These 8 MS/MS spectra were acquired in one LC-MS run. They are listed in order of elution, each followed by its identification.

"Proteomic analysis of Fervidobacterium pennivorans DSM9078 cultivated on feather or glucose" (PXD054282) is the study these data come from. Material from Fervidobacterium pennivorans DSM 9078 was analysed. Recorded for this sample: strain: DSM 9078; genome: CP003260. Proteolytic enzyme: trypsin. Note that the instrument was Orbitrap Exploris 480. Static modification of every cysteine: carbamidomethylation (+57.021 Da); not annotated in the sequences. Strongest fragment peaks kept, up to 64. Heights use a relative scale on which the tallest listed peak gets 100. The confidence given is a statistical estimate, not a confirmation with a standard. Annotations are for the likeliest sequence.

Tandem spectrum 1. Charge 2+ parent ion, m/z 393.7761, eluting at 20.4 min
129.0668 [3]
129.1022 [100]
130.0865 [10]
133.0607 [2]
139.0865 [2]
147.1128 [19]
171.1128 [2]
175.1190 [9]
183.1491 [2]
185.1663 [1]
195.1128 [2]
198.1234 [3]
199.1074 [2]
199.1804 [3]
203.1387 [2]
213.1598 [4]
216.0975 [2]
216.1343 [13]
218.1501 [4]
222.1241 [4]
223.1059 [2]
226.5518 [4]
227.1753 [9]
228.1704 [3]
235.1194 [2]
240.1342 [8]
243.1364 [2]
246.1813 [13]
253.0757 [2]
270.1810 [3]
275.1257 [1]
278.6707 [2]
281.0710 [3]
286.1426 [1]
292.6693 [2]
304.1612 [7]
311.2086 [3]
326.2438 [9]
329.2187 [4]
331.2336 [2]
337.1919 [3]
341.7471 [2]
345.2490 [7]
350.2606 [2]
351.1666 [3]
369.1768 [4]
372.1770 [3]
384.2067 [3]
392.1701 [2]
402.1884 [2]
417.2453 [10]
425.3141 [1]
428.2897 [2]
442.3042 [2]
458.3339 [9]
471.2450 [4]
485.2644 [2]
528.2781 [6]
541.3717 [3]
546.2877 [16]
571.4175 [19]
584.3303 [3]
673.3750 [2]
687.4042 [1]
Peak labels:
y1-H2O	129.10
y1-NH3	130.09
y1	147.11
b2-H2O	198.12
b2-NH3	199.11
b2	216.13
y2-H2O	228.17
y2	246.18
b3-H2O	311.21
int(IIV)	326.24
b3	329.22
y6-NH3^2	341.75
y3	345.25
y6^2	350.26
int(IIVV)	425.31
b4	442.30
y4	458.33
b5	541.37
y5	571.42
Putative peptide: SKIIVVK (prob. 0.99)
Error: +0.2 ppm
Cleavages seen: 6 of 6
Protein's organism: Fervidobacterium pennivorans
Neutral mass: 785.538 Da

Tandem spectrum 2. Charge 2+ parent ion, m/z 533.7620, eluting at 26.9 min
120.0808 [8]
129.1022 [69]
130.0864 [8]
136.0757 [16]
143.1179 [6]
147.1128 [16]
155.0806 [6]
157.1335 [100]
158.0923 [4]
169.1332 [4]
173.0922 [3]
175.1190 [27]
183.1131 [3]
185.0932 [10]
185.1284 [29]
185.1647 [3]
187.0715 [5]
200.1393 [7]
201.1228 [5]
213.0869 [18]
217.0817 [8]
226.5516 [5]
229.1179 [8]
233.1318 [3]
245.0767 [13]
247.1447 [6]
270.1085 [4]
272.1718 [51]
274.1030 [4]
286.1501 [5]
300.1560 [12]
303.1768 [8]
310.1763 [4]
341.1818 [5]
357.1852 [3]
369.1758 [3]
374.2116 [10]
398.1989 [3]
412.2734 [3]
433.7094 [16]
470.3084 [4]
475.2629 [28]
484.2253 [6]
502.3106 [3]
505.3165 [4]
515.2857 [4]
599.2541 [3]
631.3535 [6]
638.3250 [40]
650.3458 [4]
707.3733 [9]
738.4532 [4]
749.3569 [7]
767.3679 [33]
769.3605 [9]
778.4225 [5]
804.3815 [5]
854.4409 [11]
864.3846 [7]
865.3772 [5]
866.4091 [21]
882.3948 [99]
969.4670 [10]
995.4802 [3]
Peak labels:
immonium Y	136.08
int(TA-H2O)	155.08
a2	157.13
y1-NH3	158.09
int(TA)	173.09
y1	175.12
b2	185.13
int(LD-CO)	201.12
int(DE-CO)	217.08
int(LD)	229.12
int(DE)	245.08
y2-NH3	286.15
b3	300.16
y2	303.18
y3-NH3	357.19
y3	374.21
y4	475.26
y5	638.33
y6-H2O	749.36
y6	767.37
y7-H2O	864.38
y7	882.39
y8	995.48
Putative peptide: ALDEYTAQR (prob. 0.99)
Error: +0.3 ppm
Cleavages seen: 8 of 8
Protein's organism: Fervidobacterium pennivorans
Neutral mass: 1065.509 Da

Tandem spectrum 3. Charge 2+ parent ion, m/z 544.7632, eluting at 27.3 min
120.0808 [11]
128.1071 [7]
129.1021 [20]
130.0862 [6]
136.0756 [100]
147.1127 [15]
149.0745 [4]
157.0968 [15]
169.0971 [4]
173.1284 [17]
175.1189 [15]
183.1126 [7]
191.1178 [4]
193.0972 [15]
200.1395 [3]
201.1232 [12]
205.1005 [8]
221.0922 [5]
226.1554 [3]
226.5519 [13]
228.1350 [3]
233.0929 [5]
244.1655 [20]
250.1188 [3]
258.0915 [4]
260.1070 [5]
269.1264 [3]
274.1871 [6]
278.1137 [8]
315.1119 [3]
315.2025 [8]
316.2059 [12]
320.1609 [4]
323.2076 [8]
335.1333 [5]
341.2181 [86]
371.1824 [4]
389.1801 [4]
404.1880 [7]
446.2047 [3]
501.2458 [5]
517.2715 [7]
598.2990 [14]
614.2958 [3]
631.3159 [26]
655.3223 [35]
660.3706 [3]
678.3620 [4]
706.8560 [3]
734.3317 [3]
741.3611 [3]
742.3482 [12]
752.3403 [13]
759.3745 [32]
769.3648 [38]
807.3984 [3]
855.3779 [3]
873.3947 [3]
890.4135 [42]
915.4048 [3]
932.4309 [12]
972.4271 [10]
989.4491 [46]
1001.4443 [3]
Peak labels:
a2	129.10
y1-NH3	130.09
immonium Y	136.08
y1	147.11
b2	157.10
int(GY-CO)	193.10
int(GY)	221.09
y2-H2O	226.16
y2	244.17
int(YN-CO)	250.12
int(PC)	258.09
int(NGP)	269.13
int(YN)	278.11
int(GPC)	315.11
b3	320.16
y3-H2O	323.21
int(GYN)	335.13
y3	341.22
y4	501.25
y5	598.30
y6	655.32
y7-NH3	752.34
y7	769.36
y8-NH3	915.40
y8	932.43
y9-NH3	972.43
y9	989.45
Putative peptide: VGYNGPCPPK (prob. 0.99)
Error: -0.2 ppm
Cleavages seen: 9 of 9
Protein's organism: Fervidobacterium pennivorans
Neutral mass: 1087.512 Da

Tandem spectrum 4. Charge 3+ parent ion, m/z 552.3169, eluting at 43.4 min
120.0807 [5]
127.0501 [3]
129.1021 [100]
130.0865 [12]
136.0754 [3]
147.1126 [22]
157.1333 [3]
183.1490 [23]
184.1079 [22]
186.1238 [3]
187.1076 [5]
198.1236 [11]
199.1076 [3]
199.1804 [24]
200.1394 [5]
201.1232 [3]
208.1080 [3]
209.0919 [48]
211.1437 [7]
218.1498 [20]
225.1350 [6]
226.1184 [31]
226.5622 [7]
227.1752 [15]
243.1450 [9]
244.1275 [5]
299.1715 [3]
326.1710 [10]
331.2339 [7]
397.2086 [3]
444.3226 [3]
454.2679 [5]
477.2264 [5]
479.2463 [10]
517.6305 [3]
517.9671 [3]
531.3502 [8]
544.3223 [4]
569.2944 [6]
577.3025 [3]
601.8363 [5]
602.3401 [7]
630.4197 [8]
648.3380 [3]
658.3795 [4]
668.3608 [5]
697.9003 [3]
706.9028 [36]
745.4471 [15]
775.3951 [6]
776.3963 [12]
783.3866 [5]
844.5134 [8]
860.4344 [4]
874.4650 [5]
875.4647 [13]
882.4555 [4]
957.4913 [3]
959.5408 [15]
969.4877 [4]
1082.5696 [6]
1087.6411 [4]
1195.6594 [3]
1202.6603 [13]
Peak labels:
y1-H2O	129.10
y1-NH3	130.09
y1	147.11
y2-H2O	200.14
y2-NH3	201.12
y2	218.15
b2-H2O	225.14
b2-NH3	226.12
b2	243.15
int(PID)	326.17
y3	331.23
y4	444.32
int(KPID)	454.27
y5	531.35
y10^2	544.32
int(PIDKD)	569.29
y11^2	601.84
y11^2 13C	602.34
y6	630.42
y12^2	658.38
int(PIDKDV)	668.36
y13-H2O^2	697.90
y13^2	706.90
y7	745.45
y8	844.51
y9	959.54
y10	1087.64
y11	1202.66
Putative peptide: NKPIDKDVDVSLLAK (prob. 0.99)
Error: -0.8 ppm
Cleavages seen: 13 of 14
Protein's organism: Fervidobacterium pennivorans
Neutral mass: 1653.929 Da

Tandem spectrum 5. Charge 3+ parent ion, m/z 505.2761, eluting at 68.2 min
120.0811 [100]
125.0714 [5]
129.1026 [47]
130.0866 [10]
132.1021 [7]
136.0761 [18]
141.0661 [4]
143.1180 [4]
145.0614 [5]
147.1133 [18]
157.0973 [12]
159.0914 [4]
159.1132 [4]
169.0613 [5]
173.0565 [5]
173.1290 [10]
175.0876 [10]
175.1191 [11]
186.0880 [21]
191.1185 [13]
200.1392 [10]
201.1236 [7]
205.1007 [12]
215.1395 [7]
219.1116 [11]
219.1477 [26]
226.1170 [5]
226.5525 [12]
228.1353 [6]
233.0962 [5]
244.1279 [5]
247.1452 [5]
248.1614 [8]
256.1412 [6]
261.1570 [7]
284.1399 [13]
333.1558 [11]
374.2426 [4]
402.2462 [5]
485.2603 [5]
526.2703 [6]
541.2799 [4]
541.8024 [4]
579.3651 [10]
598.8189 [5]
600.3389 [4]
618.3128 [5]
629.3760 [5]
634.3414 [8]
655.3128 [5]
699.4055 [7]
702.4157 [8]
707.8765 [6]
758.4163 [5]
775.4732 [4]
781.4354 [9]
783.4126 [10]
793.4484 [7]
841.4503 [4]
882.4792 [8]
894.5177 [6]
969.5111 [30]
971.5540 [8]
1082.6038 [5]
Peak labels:
immonium F	120.08
y1-H2O	129.10
y1-NH3	130.09
y1	147.11
a2	219.15
b2	247.15
y2	248.16
int(FAN)	333.16
y8^2	485.26
y4	526.27
y9^2	541.80
y10^2	598.82
y11^2	634.34
y5	655.31
y12^2	707.88
y6	783.41
y7	882.48
y8	969.51
y9	1082.60
Putative peptide: VFANISVKEFMTK (prob. 0.99)
Error: +3.6 ppm
Cleavages seen: 11 of 12
Protein's organism: Fervidobacterium pennivorans
Neutral mass: 1512.806 Da
Looks chimeric with: VSDKIGVITNLLNK [z=3] - y2 261.16, y3 374.24, b6 600.34, b7 699.41, y6 702.42

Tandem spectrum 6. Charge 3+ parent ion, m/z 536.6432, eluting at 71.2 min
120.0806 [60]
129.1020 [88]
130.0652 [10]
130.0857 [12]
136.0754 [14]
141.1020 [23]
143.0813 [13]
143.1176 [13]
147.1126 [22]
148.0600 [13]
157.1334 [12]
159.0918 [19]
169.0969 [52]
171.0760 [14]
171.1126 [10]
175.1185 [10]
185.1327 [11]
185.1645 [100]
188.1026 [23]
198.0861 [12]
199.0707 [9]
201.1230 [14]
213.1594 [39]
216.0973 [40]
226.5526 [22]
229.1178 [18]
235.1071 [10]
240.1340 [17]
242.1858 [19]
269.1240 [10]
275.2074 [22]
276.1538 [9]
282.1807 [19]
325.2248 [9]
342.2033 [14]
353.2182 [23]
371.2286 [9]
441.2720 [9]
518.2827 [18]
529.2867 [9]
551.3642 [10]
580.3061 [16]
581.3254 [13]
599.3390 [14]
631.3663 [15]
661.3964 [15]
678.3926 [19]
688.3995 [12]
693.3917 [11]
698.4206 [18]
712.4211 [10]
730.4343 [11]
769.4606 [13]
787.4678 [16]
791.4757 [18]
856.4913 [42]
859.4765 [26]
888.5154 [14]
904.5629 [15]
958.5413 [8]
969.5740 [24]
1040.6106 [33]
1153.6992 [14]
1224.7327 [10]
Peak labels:
immonium F	120.08
y1-H2O	129.10
y1-NH3	130.09
immonium Y	136.08
y1	147.11
a2	188.10
b2-H2O	198.09
b2-NH3	199.07
b2	216.10
int(APA)	240.13
b3-H2O	269.12
y2	275.21
int(PAI)	282.18
int(APAI)	353.22
y12^2	661.40
y13-NH3^2	688.40
y5	698.42
y6	769.46
y7	856.49
y8	969.57
y9	1040.61
y10	1153.70
y11	1224.73
Putative peptide: NTAPAIALSAFYIKK (prob. 0.99)
Error: -0.3 ppm
Cleavages seen: 11 of 14
Protein's organism: Fervidobacterium pennivorans
Neutral mass: 1606.908 Da

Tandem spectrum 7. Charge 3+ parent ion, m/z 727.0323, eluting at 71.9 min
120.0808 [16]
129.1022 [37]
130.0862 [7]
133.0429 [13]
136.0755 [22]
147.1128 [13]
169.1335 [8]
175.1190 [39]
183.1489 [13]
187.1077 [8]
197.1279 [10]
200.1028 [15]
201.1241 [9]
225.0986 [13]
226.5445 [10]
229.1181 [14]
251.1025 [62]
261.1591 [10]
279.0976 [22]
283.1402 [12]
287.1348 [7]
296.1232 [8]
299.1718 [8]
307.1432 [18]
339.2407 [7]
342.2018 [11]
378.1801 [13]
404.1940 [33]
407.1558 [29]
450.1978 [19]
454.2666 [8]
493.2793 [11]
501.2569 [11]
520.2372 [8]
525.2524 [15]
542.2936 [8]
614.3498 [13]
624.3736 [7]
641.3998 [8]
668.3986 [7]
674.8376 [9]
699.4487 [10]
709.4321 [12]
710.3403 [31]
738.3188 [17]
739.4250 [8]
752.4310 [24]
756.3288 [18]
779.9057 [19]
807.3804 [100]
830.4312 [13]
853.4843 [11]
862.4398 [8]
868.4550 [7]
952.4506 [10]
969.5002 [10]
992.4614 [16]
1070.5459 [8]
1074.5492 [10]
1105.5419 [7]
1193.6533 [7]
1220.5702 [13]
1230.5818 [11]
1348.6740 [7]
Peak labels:
immonium F	120.08
y1-H2O	129.10
y1-NH3	130.09
immonium C(cam)	133.04
immonium Y	136.08
y1	147.11
int(DL-CO)	201.12
int(DL)	229.12
a2	251.10
b2	279.10
int(GQP)	283.14
int(LGQ)	299.17
y2	307.14
int(PIK)	339.24
y3	378.18
y7^2	404.19
b3	407.16
int(PIKD)	454.27
b4	520.24
y4	525.25
int(PIKDLG)	624.37
y12^2	674.84
y14^2	779.91
y7	807.38
y15^2	830.43
y9	992.46
b9	1074.55
y10	1105.54
y11	1220.57
y12	1348.67
Putative peptide: DYQLTPIKDLGQPGQFACK (prob. 0.99)
Error: -1.3 ppm
Cleavages seen: 13 of 18
Protein's organism: Fervidobacterium pennivorans
Neutral mass: 2178.075 Da

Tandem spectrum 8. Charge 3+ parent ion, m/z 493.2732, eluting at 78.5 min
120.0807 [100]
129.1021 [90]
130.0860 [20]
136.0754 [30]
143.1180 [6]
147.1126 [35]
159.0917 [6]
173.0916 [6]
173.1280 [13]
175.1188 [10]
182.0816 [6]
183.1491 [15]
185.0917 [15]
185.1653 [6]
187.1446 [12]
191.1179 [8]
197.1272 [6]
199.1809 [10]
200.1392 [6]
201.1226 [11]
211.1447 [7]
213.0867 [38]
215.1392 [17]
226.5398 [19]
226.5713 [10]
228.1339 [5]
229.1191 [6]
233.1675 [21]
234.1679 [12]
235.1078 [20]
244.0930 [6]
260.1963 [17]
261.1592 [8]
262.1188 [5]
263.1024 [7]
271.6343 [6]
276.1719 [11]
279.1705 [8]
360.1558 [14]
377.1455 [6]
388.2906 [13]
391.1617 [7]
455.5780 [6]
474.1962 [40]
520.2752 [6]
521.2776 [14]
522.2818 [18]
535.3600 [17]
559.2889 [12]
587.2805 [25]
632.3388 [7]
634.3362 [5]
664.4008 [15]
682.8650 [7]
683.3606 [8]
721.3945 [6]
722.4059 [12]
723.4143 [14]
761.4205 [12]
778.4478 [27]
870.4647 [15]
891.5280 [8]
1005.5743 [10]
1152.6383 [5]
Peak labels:
immonium F	120.08
y1-H2O	129.10
y1-NH3	130.09
y1	147.11
a2	183.15
b2	211.14
y2	260.20
int(PDF)	360.16
int(DFN)	377.15
y3	388.29
int(NEF)	391.16
y11^3	455.58
int(PDFN)	474.20
y4	535.36
a5	559.29
b5	587.28
y10^2	634.34
y5	664.40
y11^2	682.87
y11^2 13C	683.36
y6-NH3	761.42
y6	778.45
y7	891.53
y8	1005.57
y9	1152.64
Putative peptide: LPDFNINEFKIK (prob. 0.99)
Error: +0.1 ppm
Cleavages seen: 11 of 11
Protein's organism: Fervidobacterium pennivorans
Neutral mass: 1476.798 Da